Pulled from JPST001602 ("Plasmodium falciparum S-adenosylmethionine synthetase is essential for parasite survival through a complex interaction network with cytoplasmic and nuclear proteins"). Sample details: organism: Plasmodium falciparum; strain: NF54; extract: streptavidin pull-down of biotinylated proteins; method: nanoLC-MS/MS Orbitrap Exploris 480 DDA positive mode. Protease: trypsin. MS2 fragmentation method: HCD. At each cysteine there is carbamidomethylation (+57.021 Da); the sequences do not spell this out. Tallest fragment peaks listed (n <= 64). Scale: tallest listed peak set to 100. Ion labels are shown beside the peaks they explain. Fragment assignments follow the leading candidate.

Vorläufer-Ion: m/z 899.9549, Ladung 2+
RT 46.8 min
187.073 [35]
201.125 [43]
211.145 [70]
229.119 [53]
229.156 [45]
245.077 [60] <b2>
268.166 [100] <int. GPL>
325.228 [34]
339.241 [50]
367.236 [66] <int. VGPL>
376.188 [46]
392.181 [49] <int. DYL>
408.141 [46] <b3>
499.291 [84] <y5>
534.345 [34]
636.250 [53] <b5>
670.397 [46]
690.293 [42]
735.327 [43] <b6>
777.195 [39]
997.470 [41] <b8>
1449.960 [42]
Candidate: EDYLDVYVFGVGPLVN
Match confidence: leaning
Measured neutral mass: 1797.895 Da